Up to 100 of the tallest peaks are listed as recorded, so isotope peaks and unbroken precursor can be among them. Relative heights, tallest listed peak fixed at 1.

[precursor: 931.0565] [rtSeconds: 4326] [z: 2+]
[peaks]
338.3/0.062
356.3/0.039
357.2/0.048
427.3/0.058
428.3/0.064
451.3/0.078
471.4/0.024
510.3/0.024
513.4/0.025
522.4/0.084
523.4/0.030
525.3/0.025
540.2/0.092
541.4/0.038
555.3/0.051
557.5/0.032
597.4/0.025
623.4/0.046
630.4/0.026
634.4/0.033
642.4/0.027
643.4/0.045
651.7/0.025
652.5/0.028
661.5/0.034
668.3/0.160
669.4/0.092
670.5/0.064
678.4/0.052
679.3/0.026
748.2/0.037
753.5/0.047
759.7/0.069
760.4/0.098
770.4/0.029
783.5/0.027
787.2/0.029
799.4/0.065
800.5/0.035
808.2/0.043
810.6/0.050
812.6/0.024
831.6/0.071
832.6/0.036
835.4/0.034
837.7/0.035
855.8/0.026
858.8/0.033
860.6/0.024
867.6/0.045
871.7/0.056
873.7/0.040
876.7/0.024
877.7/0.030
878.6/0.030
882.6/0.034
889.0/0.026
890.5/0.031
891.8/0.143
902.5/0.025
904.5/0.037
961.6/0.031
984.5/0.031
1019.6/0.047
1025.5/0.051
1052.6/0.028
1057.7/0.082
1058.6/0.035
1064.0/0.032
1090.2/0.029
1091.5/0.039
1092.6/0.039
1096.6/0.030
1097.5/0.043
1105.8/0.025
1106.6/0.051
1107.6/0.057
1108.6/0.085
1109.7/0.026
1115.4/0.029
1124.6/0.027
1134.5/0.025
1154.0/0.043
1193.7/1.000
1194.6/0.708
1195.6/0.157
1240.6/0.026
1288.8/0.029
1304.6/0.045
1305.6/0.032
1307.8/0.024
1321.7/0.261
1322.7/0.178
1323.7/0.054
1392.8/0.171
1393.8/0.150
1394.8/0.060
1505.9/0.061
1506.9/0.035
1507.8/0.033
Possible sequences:
1. EILLAQPALLELEAPIK | 0.99
PTMs: none; Chemical formula: C87H149N19O25; Share of listed intensity explained: 52%; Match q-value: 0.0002; Observed mass: 1860.098 Da; Order not shown by the fragments: E1-L3, E11-E13, P15-K17
Fragment matches:
ion	m/z
b3-H2O	338.3
b3	356.3
y3	357.2
y4	428.3
b4-H2O	451.3
b5-H2O	522.4
b5-H2O 13C	523.4
b5 or y5-NH3	540.2
b6	668.3
b6 13C	669.4
y7	799.4
y7 13C	800.5
y9	1025.5
y10	1096.6
y11	1193.7
y11 13C	1194.6
y12	1321.7
y12 13C	1322.7
y13	1392.8
y13 13C	1393.8
y14	1505.9
y14 13C	1506.9

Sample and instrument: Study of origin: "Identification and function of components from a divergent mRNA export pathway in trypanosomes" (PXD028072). Sample origin: Trypanosoma cruzi Dm28c. The study looks for protein interactors of the mRNA export factors TcSub2 and TceIF4AIII in Trypanosoma cruzi, to find new parts of the trypanosome mRNA maturation and export machinery. Each bait purification is paired with a wild-type control purification. The sample: strain: Dm28c; genotype: wild type. Digested with trypsin. Instrument used: LTQ Orbitrap XL ETD. Fragment m/z values are accurate only to about 0.5.